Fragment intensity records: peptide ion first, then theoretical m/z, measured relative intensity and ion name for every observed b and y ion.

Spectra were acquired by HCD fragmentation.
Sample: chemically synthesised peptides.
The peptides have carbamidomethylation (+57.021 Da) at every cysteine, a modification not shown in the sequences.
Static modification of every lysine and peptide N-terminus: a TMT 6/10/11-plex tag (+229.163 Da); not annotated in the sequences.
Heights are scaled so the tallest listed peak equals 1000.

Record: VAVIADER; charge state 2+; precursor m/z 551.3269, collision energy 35
(175.119, 310) [y1]
(304.162, 1000) [y2]
(329.239, 180) [b1]
(400.276, 230) [b2]
(419.188, 10) [y3]
(490.226, 10) [y4]
(499.344, 300) [b3]
(603.310, 20) [y5]
(612.428, 140) [b4]
(683.465, 60) [b5]
(702.378, 20) [y6]
(773.415, 80) [y7]
(798.492, 250) [b6]
(927.535, 20) [b7]

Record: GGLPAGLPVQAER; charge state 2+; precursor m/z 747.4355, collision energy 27
(175.119, 360) [y1]
(287.192, 70) [b1]
(304.162, 20) [y2]
(344.213, 130) [b2]
(375.199, 20) [y3]
(457.297, 1000) [b3]
(503.257, 20) [y4]
(519.291, 30) [y10²⁺]
(554.350, 20) [b4]
(625.387, 80) [b5]
(699.378, 210) [y6]
(795.493, 400) [b7]
(812.462, 20) [y7]
(869.484, 70) [y8]
(940.521, 40) [y9]
(991.614, 50) [b9]
(1037.574, 680) [y10]
(1119.672, 40) [b10]
(1207.679, 30) [y12]
(1319.752, 100) [b12]

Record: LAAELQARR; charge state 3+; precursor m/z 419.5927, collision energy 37
(166.114, 10) [y2²⁺]
(175.119, 680) [y1]
(201.632, 40) [y3²⁺]
(265.662, 110) [y4²⁺]
(322.204, 480) [y5²⁺]
(331.220, 20) [y2]
(343.254, 300) [b1]
(386.725, 30) [y6²⁺]
(402.257, 100) [y3]
(414.291, 610) [b2]
(422.243, 80) [y7²⁺]
(457.762, 250) [y8²⁺]
(485.328, 860) [b3]
(530.316, 100) [y4]
(614.371, 1000) [b4]
(643.400, 50) [y5]
(727.455, 140) [b5]
(772.442, 30) [y6]
(843.480, 50) [y7]
(855.514, 50) [b6]
(914.517, 50) [y8]

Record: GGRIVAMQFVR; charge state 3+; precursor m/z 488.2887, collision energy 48
(175.119, 1000) [y1]
(250.661, 460) [b3²⁺]
(274.187, 120) [y2]
(287.192, 100) [b1]
(307.203, 40) [b4²⁺]
(344.213, 200) [b2]
(356.737, 130) [b5²⁺]
(376.200, 10) [y6²⁺]
(392.256, 380) [b6²⁺]
(421.256, 130) [y3]
(457.776, 240) [b7²⁺]
(500.314, 30) [b3]
(521.805, 150) [b8²⁺]
(549.314, 130) [y4]
(680.355, 110) [y5]
(751.392, 230) [y6]
(783.504, 50) [b6]
(850.460, 130) [y7]
(914.544, 40) [b7]
(963.544, 40) [y8]
(1042.603, 30) [b8]

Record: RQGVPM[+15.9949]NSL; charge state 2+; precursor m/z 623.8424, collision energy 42
(132.102, 236) [y1]
(219.134, 545) [y2]
(333.177, 91) [y3]
(335.714, 600) [b4²⁺]
(384.240, 927) [b5²⁺]
(386.271, 382) [b1]
(457.758, 255) [b6²⁺]
(514.779, 146) [b7²⁺]
(558.295, 36) [b8²⁺]
(571.351, 509) [b3]
(577.265, 127) [y5]
(670.420, 1000) [b4]
(767.473, 36) [b5]
(1028.551, 236) [b7]